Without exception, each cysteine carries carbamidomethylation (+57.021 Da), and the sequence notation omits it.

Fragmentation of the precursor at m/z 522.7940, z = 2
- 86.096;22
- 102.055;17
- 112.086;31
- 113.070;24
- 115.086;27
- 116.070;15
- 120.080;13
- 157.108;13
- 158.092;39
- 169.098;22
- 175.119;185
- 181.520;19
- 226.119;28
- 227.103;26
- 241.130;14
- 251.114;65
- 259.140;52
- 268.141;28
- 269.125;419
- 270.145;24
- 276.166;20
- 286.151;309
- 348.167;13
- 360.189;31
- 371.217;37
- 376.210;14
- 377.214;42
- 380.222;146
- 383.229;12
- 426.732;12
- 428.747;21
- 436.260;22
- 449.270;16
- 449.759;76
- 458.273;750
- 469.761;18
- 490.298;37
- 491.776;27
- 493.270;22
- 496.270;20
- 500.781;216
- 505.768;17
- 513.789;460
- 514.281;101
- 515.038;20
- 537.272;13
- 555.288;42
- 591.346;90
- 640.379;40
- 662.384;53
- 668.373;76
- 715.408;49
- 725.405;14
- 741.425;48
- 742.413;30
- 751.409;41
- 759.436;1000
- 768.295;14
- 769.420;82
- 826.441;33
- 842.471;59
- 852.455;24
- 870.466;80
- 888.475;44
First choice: ERPATITTR
Certainty: very high
Modified residues: none | Elemental formula: C43H77N15O15 | Matched intensity: 85% | Bonds covered: 8 of 8 | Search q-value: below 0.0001 | Protein: Rhoptry neck protein RON8 (RON8, S8F1T4) | Protein's organism: Toxoplasma gondii | Observed mass: 1043.573 Da | Residues whose order the peaks leave open: none
Peak identities:
y1	175.119
y2	276.166
y3	377.214
y4	490.298
y5	591.346
y6	662.384
y7	759.436
y7(2+)	380.222
y8(2+)	458.273
b2	286.151
b5	555.288
b6	668.373
b7	769.420
b8	870.466
y1-18	157.108
y1-17	158.092
y2-17	259.140
y3-17	360.189
y7-18	741.425
y7-17	742.413
y7-18(2+)	371.217
y8-18(2+)	449.270
y8-17(2+)	449.759
b2-18	268.141
b2-17	269.125
b7-18	751.409
b7-18(2+)	376.210
b8-18	852.455
b8-18(2+)	426.732
a1	102.055
a6	640.379
a8	842.471
prec-18(2+)	513.789
prec-17(2+)	514.281
int. PA	169.098
int. PAT	270.145
int. PATI	383.229
imm. L/I	86.096
imm. R-17	112.086

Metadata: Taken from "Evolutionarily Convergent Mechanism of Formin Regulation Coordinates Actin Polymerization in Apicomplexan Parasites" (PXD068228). Source species: Toxoplasma gondii ME49. Sample details: strain: ME49; extract: in-gel tryptic digest. Digestion was done with trypsin. For these measurements the instrument was Orbitrap Eclipse.